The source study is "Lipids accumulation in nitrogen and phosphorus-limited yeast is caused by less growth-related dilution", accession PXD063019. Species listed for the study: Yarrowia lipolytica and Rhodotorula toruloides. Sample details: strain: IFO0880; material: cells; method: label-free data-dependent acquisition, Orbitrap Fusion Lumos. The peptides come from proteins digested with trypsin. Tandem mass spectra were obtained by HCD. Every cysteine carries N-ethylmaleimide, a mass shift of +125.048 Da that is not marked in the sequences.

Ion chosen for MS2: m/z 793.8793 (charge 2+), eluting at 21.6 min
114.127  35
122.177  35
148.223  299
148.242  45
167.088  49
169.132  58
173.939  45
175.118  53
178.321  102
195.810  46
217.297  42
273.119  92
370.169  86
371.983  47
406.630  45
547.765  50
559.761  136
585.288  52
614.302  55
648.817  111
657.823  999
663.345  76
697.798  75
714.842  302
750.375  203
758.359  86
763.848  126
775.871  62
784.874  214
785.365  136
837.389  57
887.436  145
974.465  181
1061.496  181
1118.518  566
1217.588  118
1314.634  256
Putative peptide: ASNPVGSSHSSGSSAVR 0.99
Molecular formula: C62H103N23O26 | Monoisotopic mass: 1585.7445 Da | Precursor error: -0.3 ppm | Explained intensity: 76% | Organism: Rhodotorula toruloides | Termini: one end was not made by the enzyme
Peak identities:
- 175.118: y1
- 663.345: y7
- 750.375: y8
- 887.436: y9
- 974.465: y10
- 1061.496: y11
- 1118.518: y12
- 559.761: y12++
- 1217.588: y13
- 1314.634: y14
- 657.823: y14++
- 714.842: y15++
- 758.359: y16++
- 273.119: b3
- 370.169: b4
- 837.389: b9
- 648.817: y14-H2O++
- 784.874: prec-H2O++
- 785.365: prec-NH3++